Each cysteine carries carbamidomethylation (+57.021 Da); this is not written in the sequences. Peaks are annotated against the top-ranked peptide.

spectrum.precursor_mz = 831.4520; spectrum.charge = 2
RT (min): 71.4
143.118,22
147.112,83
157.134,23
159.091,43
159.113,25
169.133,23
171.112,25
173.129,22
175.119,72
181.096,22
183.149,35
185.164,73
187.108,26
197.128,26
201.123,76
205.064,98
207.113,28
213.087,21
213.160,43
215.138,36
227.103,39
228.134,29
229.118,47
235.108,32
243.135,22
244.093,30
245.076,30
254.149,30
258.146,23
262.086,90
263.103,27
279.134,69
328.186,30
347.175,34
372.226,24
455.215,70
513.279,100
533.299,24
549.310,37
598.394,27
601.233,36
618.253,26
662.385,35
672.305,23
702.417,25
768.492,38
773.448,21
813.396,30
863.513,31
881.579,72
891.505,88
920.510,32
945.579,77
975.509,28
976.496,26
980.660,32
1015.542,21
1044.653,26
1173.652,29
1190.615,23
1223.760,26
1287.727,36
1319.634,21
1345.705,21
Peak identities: 147.112 = y1, 549.310 = y5, 662.385 = y6, 945.579 = y9, 1044.653 = y10, 1287.727 = y12, 205.064 = b2, 262.086 = b3, 618.253 = b6, 201.123 = y2-NH3, 372.226 = y4-CH4SO, 598.394 = y6-CH4SO, 768.492 = y8-CH4SO, 881.579 = y9-CH4SO, 601.233 = b6-NH3, 813.396 = b8-NH3, 228.134 = GGL internal
Top hit: M[Oxidation]GGLNEVLAVLLM[Oxidation]AAK (confident, 99%)
Elemental formula: C72H128N18O22S2
Mass error: +0.1 ppm
Bonds covered: 8 of 15
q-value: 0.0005
Neutral mass: 1660.889 Da
Order taken from the database: M1-G2, N5-E6, L8-V10, L12-A15

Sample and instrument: The sample: organism: Meandrina meandrites; material: coral nubbin (tissue with skeleton). Protease for the digest: trypsin. MS instrument: Orbitrap Fusion Lumos.